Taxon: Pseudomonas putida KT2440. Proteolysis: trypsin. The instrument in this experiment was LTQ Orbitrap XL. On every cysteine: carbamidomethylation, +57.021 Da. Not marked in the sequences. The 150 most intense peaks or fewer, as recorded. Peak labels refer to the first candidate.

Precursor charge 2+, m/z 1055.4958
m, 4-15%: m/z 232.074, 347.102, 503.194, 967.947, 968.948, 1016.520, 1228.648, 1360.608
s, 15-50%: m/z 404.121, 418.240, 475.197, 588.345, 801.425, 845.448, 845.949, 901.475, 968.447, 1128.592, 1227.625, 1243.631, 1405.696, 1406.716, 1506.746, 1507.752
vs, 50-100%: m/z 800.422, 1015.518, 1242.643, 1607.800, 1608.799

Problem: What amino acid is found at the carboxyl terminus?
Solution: Arginine, written R.

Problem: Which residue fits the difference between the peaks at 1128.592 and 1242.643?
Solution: The separation is 114.051, consistent with asparagine (N) at residue mass 114.043.

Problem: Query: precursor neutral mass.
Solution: Neutral mass = 2 × (m/z − 1.00728) = 2108.977 Da.

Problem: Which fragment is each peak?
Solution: y4 418.240; y6 588.345; y8 800.422; y9 901.475; y10 1015.518; y11 1128.592; y12 1242.643; y13 1405.696; y14 1506.746; y15 1607.800; b2 232.074; b3 347.102; b4 404.121; b5 503.194; a5 475.197; y8 iso1 801.425; y10 iso1 1016.520; y14 iso1 1507.752; y15 iso1 1608.799

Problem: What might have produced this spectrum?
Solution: CADGVTTYNLNTPDAVAATR, near certain

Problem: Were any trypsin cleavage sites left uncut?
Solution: Missed cleavages: none.